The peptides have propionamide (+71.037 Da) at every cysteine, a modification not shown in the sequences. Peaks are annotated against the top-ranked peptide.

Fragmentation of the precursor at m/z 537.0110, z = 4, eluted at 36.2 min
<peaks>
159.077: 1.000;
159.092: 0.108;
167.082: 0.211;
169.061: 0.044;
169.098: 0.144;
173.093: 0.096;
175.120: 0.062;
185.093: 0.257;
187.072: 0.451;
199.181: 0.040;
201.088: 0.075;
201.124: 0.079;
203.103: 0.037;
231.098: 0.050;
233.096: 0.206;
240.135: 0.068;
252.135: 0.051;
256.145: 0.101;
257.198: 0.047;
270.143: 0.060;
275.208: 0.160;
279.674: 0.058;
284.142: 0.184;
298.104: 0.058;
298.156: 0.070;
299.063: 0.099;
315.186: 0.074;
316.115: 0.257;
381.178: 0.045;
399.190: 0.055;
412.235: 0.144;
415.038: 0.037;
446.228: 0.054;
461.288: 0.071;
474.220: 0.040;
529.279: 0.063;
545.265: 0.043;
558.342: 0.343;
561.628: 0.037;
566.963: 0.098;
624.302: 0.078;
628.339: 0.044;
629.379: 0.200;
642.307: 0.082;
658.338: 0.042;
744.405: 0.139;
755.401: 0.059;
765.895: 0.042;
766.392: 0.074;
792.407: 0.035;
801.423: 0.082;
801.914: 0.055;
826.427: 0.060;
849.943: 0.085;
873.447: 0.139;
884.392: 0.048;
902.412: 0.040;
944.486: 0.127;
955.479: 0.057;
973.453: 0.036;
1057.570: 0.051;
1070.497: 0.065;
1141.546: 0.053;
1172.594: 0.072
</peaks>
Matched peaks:
275.208,y2
461.288,y3
558.342,y4
279.674,y4^2
629.379,y5
744.405,y6
873.447,y7
944.486,y8
1057.570,y9
1172.594,y10
765.895,y13^2
849.943,y15^2
566.963,y15^3
187.072,b2
316.115,b3
257.198,y2-H2O
792.407,y14-H2O^2
169.061,b2-H2O
298.104,b3-H2O
159.077,a2
169.098,PA internal
173.093,AT internal
201.088,AE internal
203.103,TE-CO internal
231.098,TE internal
252.135,PAT-H2O internal
256.145,PW-CO internal
270.143,PAT internal
284.142,PW internal
399.190,PATE internal
412.235,PWK internal
474.220,TEKD internal
642.307,PATEKD internal
159.092,imm(W)
766.392,y13^2 13C
Match: DAEMPATEKDLAEDAPWKK
Confidence: near certain, 99%
Runners-up: none close
Mods: none
Calculated mass: 2144.0096 Da
Share of listed intensity explained: 69%
Cleavages seen: 13 of 18
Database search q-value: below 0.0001
Protein match: Filamin-A (FLNA, P21333)
Position in protein: 25-43
Taxon: Homo sapiens
Precursor neutral mass: 2144.015 Da
Residues the ladder does not order: D1-A2, P5-A6, T7-K9

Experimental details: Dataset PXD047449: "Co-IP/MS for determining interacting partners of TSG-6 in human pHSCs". In terms of species, the sample is from Homo sapiens. Serum-starved human primary hepatic stellate cells treated with 20 ng/ml His-tagged recombinant TSG-6 or PBS; lysates immunoprecipitated with anti-His, protein A/G beads, SDS-PAGE; nanoLC C18 reversed-phase, Orbitrap Exploris 240 data-dependent MS/MS. The digesting enzyme was trypsin. Ions fragmented via HCD.